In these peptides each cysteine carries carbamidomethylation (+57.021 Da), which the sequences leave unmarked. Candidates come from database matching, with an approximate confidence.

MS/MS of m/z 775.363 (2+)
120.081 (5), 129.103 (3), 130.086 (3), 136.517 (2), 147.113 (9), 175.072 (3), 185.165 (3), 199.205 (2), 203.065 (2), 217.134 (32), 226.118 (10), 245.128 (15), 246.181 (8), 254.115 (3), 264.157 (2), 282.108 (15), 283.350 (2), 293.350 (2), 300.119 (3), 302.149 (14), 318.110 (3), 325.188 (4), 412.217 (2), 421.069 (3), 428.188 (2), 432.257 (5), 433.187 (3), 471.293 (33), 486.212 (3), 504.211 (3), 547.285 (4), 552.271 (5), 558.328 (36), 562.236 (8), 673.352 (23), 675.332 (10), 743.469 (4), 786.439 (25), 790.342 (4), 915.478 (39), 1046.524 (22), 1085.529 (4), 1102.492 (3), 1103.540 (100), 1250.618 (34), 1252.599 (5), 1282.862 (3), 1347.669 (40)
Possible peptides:
1. DSPFGMEIDSPQVK [almost certain, 99%]
PTMs: none; Elemental formula: C67H104N16O24S; Intensity explained: 89%; Bond coverage: 11 of 13; Measured neutral mass: 1548.711 Da; Order not fixed by the main ion series: D1-S2, P11-Q12
Fragment ions: 147.113: y1, 246.181: y2, 471.293: y4, 558.328: y5, 673.352: y6, 786.439: y7, 915.478: y8, 1046.524: y9, 1103.540: y10, 552.271: y10^2, 1250.618: y11, 1347.669: y12, 203.065: b2, 300.119: b3, 504.211: b5, 129.103: y1-18, 130.086: y1-17, 1085.529: y10-18, 282.108: b3-18, 175.072: a2, 217.134: PF-28 internal, 226.118: PQ internal, 245.128: PF internal, 302.149: PFG internal, 318.110: GME internal, 325.188: PQV internal, 412.217: SPQV internal, 562.236: PFGME internal, 120.081: immonium F

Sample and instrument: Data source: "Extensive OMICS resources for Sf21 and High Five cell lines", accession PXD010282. Organisms in this study: Spodoptera frugiperda and Trichoplusia ni. Sample conditions: strain: High Five; material: cells; extract: tryptic peptides, high pH reversed-phase prefractionated; method: MaxQuant Andromeda peak list, HCD FTMS. Proteins were subjected to digestion with trypsin. Fragment m/z values are singly charged equivalents where a charge could be assigned, and as recorded otherwise.